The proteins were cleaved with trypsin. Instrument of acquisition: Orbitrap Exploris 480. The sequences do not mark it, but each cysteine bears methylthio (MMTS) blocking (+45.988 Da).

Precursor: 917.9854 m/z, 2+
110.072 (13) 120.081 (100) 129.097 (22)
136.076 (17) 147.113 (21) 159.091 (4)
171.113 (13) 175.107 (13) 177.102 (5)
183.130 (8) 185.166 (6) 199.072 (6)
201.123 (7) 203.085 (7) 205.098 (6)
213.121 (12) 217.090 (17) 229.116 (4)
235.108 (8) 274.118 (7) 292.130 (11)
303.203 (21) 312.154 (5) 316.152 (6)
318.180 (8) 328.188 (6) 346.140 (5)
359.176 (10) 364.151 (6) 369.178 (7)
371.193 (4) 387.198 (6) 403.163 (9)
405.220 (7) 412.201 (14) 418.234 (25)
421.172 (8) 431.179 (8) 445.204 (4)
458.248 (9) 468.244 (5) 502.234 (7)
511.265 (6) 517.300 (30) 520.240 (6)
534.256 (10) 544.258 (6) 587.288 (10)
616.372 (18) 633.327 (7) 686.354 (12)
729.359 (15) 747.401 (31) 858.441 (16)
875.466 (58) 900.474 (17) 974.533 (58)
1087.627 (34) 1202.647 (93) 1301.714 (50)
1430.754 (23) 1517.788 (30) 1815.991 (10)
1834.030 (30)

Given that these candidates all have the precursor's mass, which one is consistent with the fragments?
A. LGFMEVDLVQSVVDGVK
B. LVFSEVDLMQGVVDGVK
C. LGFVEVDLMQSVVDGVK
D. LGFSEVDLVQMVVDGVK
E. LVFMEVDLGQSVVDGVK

Answer: D (LGFSEVDLVQMVVDGVK). The number of matched b and y ions is 8 for A, 5 for B, 8 for C, 18 for D and 5 for E.

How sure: secure
Assignments: 147.11 y1, 303.20 y3, 418.23 y4, 517.30 y5, 616.37 y6, 747.40 y7, 875.47 y8, 974.53 y9, 1087.63 y10, 1202.65 y11, 1301.71 y12, 1430.75 y13, 1517.79 y14, 171.11 b2, 318.18 b3, 405.22 b4, 534.26 b5, 633.33 b6, 858.44 y8-NH3, 387.20 b4-H2O, 177.10 internal GF-CO, 205.10 internal GF, 235.11 internal FS, 274.12 internal GFS-H2O, 292.13 internal GFS, 316.15 internal SEV, 328.19 internal VDL, 346.14 internal FSE-H2O, 359.18 internal VQM, 364.15 internal FSE, 371.19 internal VVDG, 421.17 internal GFSE, 431.18 internal SEVD, 120.08 imm. F